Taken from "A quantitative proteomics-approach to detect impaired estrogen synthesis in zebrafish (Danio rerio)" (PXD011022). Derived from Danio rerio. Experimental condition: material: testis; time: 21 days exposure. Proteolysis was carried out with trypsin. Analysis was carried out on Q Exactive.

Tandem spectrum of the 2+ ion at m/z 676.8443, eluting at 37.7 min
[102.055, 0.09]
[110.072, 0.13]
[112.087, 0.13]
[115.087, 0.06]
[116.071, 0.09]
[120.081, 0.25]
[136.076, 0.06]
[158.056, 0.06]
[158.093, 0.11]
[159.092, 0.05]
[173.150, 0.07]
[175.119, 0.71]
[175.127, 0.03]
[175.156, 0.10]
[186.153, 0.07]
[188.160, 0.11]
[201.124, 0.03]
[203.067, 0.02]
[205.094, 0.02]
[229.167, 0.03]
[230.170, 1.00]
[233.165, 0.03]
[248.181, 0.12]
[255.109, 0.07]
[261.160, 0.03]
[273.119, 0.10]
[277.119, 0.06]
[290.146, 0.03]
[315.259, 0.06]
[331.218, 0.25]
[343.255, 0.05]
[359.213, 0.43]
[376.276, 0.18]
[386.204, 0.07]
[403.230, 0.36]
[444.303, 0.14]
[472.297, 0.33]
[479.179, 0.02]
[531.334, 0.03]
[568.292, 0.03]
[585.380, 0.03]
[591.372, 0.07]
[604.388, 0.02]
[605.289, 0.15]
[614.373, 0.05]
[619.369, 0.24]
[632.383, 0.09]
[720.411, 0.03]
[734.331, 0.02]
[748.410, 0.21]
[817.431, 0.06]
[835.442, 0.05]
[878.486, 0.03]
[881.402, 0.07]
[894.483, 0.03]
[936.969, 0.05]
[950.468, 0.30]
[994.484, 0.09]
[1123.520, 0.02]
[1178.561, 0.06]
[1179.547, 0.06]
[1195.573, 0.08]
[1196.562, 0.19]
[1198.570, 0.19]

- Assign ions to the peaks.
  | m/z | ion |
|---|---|
| 102.055 | immonium E |
| 112.087 | immonium R-17 |
| 120.081 | immonium F |
| 158.093 | y1-17 |
| 175.119 | y1 |
| 203.067 | internal SD |
| 230.170 | cleaved tag |
| 233.165 | internal LF-28 |
| 261.160 | internal LF |
| 273.119 | y2-17 |
| 277.119 | internal FE |
| 290.146 | y2 |
| 331.218 | a1 |
| 359.213 | b1 |
| 386.204 | y3-17 |
| 403.230 | y3 |
| 444.303 | a2 |
| 472.297 | b2 |
| 479.179 | internal FESD |
| 591.372 | a3 |
| 605.289 | y5 |
| 619.369 | b3 |
| 720.411 | a4 |
| 734.331 | y6 |
| 748.410 | b4 |
| 817.431 | b5-18 |
| 835.442 | b5 |
| 881.402 | y7 |
| 950.468 | b6 |
| 994.484 | y8 |

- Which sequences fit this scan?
  (tmt)-ELFESDLDR
Estimated confidence: 0.99
Competing matches: nothing close

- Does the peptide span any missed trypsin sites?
  None present.

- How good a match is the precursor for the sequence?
  The calculated value is m/z 676.8484, and the resulting error is -6.1 ppm.

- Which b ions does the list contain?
  b1, b2, b3, b4, b5 and b6.

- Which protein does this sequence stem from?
  Dimethylglycine dehydrogenase, mitochondrial (dmgdh, A0AC58IBU5), residues 334 to 342.